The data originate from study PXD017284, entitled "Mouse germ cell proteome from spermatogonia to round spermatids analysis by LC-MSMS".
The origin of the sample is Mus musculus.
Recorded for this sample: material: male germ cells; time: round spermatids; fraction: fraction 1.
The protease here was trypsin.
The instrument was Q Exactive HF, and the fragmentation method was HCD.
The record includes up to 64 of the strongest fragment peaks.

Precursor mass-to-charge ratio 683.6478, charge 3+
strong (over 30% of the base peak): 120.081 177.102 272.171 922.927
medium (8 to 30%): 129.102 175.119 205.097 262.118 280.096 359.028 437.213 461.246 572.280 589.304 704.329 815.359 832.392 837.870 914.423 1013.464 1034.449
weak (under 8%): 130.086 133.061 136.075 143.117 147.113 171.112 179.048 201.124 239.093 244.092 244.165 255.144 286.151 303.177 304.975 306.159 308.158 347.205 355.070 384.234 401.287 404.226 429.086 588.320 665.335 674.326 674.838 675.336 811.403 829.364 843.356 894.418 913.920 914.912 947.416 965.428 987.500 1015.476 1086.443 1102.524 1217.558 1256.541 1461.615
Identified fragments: y1 +R (175.119) | y2 +Q (303.177) | y3 +T (404.226) | y4 +G (461.246) | y5 +Q (589.304) | y6 +D (704.329) | y7 +Q (832.392) | y8 +D (947.416) | y9 +S (1034.449) | y13 (1461.615) | y15²⁺ +GR (837.870) | y16²⁺ +L (894.418) | y17²⁺ +G (922.927) | b2 +GF (205.097) | b3 +G (262.118) | b6 +LGR (588.320) | b11 (1102.524) | b12 +D (1217.558) | y2-NH3 (286.151) | y5-NH3 (572.280) | y7-NH3 (815.359) | y15-NH3²⁺ (829.364) | y17-H2O²⁺ (913.920) | y17-NH3²⁺ (914.423) | a2 (177.102) | int(GL-CO) (143.117) | int(GL) (171.112) | int(DQ) (244.092) | int(GLGR) (384.234) | imm F (120.081)
Interpretation: GFGLGRPNSESDQDQGTQR (confidence 99%)
Chemical formula: C82H129N29O33; Mass error: -4.5 ppm; Matched intensity: 61%; Bond coverage: 13 of 18; Specificity: one end was not made by the enzyme